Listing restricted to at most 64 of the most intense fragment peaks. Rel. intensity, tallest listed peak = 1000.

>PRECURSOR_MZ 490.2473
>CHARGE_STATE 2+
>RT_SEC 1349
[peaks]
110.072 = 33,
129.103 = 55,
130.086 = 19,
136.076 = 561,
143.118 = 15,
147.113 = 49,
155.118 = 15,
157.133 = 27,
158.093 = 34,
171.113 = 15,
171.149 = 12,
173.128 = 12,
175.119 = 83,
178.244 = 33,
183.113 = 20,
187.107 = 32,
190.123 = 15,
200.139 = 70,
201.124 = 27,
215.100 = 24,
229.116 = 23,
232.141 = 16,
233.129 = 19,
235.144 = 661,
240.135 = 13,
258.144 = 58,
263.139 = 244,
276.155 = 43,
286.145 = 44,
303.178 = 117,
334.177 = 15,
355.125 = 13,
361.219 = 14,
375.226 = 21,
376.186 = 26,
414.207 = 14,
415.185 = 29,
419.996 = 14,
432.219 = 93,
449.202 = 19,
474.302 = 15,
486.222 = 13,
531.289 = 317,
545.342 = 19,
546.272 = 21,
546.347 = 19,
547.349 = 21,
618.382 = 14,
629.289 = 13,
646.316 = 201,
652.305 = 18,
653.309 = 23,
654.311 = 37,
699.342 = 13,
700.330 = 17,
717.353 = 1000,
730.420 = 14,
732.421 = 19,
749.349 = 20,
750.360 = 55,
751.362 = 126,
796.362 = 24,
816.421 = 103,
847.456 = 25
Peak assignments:
- y1, 175.12
- y2, 232.14
- y3, 303.18
- y4, 432.22
- y5, 531.29
- y6, 646.32
- y7, 717.35
- y8, 816.42
- b2, 263.14
- b3, 334.18
- b4, 449.20
- y1-NH3, 158.09
- y4-H2O, 414.21
- y6-NH3, 629.29
- y7-H2O, 699.34
- y7-NH3, 700.33
- a2, 235.14
- VA-CO internal, 143.12
- VA internal, 171.11
- ADVE internal, 415.19
- Imm-Y, 136.08
Top candidate: YVADVEAGR, probability 99%
Mods: none; Formula: C42H66N12O15; Theoretical neutral mass: 978.4771 Da; Matched intensity: 75%; Backbone bonds with an ion: 8 of 8; Neutral mass: 978.480 Da; Residues whose order the peaks leave open: none
Likely co-fragmented peptide: MDNAAIVSR (2+, m/z 488.75): y3 361.22, y4 474.30, y5 545.34, y7 730.42

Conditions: Sample species: Moorella thermoacetica ATCC 39073. Sample details: strain: ATCC 39073. Protease for the digest: trypsin. Fragment spectra were generated by HCD and measured on Orbitrap Fusion Lumos.